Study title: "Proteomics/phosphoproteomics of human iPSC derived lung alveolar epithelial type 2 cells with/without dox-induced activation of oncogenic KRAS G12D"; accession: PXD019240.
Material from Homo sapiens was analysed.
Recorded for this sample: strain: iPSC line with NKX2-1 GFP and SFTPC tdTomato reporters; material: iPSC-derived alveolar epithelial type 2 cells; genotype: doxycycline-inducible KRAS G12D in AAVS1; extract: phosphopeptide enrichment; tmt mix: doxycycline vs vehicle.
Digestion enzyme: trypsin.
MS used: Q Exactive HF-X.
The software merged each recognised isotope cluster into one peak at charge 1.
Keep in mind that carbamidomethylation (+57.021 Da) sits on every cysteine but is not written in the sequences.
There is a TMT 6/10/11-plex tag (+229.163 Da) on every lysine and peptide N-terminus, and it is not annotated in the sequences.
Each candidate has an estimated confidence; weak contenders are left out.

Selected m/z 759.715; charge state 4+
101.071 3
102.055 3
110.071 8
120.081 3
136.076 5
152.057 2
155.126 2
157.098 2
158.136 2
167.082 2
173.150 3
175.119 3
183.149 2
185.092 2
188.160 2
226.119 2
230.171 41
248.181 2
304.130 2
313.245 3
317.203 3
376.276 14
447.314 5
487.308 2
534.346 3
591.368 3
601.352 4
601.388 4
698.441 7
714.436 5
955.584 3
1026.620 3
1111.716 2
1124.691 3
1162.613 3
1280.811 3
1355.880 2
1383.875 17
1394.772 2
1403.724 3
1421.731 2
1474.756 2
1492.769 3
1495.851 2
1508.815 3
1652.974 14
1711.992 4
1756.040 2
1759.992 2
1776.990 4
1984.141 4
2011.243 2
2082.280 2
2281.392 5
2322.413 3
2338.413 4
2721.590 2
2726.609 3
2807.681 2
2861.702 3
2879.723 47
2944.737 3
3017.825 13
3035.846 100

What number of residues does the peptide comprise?
21 residues long.

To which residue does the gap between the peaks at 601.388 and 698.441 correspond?
Delta = 97.053; match: proline (P) (residue mass 97.053).

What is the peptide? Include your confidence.
SLGNILQAKPTSSPAKGPPQK
How sure: almost certain
Competing matches: none close

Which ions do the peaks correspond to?
376.276 y1; 601.388 y3; 698.441 y4; 1280.811 y8; 1652.974 y12; 2322.413 y16; 317.203 b1; 487.308 b3; 601.352 b4; 714.436 b5; 955.584 b7; 1026.620 b8; 1383.875 b9; 1756.040 b13; 2281.392 b16; 2338.413 b17; 1355.880 a9; 3035.846 precursor; 101.071 Q immonium; 230.171 whole tag

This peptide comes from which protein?
Treacle protein (TCOF1, Q13428), residues 571 to 591.

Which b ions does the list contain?
b1, b3, b4, b5, b7, b8, b9, b13, b16 and b17.

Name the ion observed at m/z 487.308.
At m/z 487.308 the ion is b3, which denotes the first 3 residues (SLG), charge 1+.